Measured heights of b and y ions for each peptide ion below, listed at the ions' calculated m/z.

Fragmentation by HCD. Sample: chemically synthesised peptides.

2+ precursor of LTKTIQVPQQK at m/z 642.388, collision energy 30
m/z: 147.1128 | intensity: 61 | id: y1
m/z: 215.1390 | intensity: 100 | id: b2
m/z: 275.1714 | intensity: 89 | id: y2
m/z: 343.2340 | intensity: 96 | id: b3
m/z: 403.2299 | intensity: 23 | id: y3
m/z: 444.2816 | intensity: 155 | id: b4
m/z: 500.2827 | intensity: 1000 | id: y4
m/z: 535.3218 | intensity: 565 | id: y9 2+
m/z: 557.3657 | intensity: 56 | id: b5
m/z: 569.3350 | intensity: 8 | id: b10 2+
m/z: 585.8457 | intensity: 243 | id: y10 2+
m/z: 599.3511 | intensity: 209 | id: y5
m/z: 685.4243 | intensity: 75 | id: b6
m/z: 727.4097 | intensity: 230 | id: y6
m/z: 784.4927 | intensity: 225 | id: b7
m/z: 840.4938 | intensity: 315 | id: y7
m/z: 881.5455 | intensity: 8 | id: b8
m/z: 941.5414 | intensity: 517 | id: y8
m/z: 1009.6041 | intensity: 34 | id: b9
m/z: 1069.6365 | intensity: 130 | id: y9
m/z: 1137.6626 | intensity: 26 | id: b10
m/z: 1170.6841 | intensity: 8 | id: y10

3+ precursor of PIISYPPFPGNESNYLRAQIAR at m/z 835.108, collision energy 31
m/z: 175.1190 | intensity: 52 | id: y1
m/z: 211.1441 | intensity: 231 | id: b2
m/z: 324.2282 | intensity: 76 | id: b3
m/z: 411.2602 | intensity: 87 | id: b4
m/z: 574.3235 | intensity: 43 | id: b5
m/z: 794.9131 | intensity: 107 | id: y14 2+
m/z: 868.4474 | intensity: 33 | id: y15 2+
m/z: 916.9738 | intensity: 246 | id: y16 2+
m/z: 965.5001 | intensity: 1000 | id: y17 2+
m/z: 1047.0317 | intensity: 88 | id: y18 2+
m/z: 1090.5479 | intensity: 185 | id: y19 2+
m/z: 1147.0898 | intensity: 107 | id: y20 2+

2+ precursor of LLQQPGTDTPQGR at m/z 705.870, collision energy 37
m/z: 175.1190 | intensity: 88 | id: y1
m/z: 227.1754 | intensity: 118 | id: b2
m/z: 355.2340 | intensity: 102 | id: b3
m/z: 457.2518 | intensity: 145 | id: y4
m/z: 464.7278 | intensity: 63 | id: y9 2+
m/z: 558.2994 | intensity: 409 | id: y5
m/z: 673.3264 | intensity: 44 | id: y6
m/z: 774.3741 | intensity: 72 | id: y7
m/z: 831.3955 | intensity: 116 | id: y8
m/z: 928.4483 | intensity: 1000 | id: y9
m/z: 1056.5068 | intensity: 60 | id: y10

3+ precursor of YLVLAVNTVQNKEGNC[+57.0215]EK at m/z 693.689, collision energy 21
m/z: 147.1128 | intensity: 11 | id: y1
m/z: 277.1547 | intensity: 536 | id: b2
m/z: 376.2231 | intensity: 239 | id: b3
m/z: 489.3072 | intensity: 59 | id: b4
m/z: 489.7191 | intensity: 9 | id: y8 2+
m/z: 553.7484 | intensity: 11 | id: y9 2+
m/z: 560.3442 | intensity: 61 | id: b5
m/z: 603.2826 | intensity: 22 | id: y10 2+
m/z: 607.2504 | intensity: 8 | id: y5
m/z: 653.8065 | intensity: 22 | id: y11 2+
m/z: 659.4127 | intensity: 19 | id: b6
m/z: 710.8279 | intensity: 122 | id: y12 2+
m/z: 736.2930 | intensity: 12 | id: y6
m/z: 760.3621 | intensity: 290 | id: y13 2+
m/z: 795.8807 | intensity: 542 | id: y14 2+
m/z: 852.4227 | intensity: 799 | id: y15 2+
m/z: 901.9569 | intensity: 1000 | id: y16 2+
m/z: 902.4565 | intensity: 842 | id: b16 2+
m/z: 958.4990 | intensity: 67 | id: y17 2+
m/z: 1106.4895 | intensity: 6 | id: y9

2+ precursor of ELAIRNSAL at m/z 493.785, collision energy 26
m/z: 132.1019 | intensity: 459 | id: y1
m/z: 203.1390 | intensity: 127 | id: y2
m/z: 243.1339 | intensity: 239 | id: b2
m/z: 290.1711 | intensity: 12 | id: y3
m/z: 314.1711 | intensity: 97 | id: b3
m/z: 337.2032 | intensity: 10 | id: y6 2+
m/z: 372.7218 | intensity: 32 | id: y7 2+
m/z: 392.7192 | intensity: 44 | id: b7 2+
m/z: 404.2140 | intensity: 10 | id: y4
m/z: 428.2378 | intensity: 29 | id: b8 2+
m/z: 429.2638 | intensity: 18 | id: y8 2+
m/z: 560.3151 | intensity: 358 | id: y5
m/z: 583.3562 | intensity: 23 | id: b5
m/z: 673.3992 | intensity: 300 | id: y6
m/z: 697.3992 | intensity: 27 | id: b6
m/z: 744.4363 | intensity: 1000 | id: y7
m/z: 784.4312 | intensity: 94 | id: b7
m/z: 855.4683 | intensity: 232 | id: b8
m/z: 857.5203 | intensity: 37 | id: y8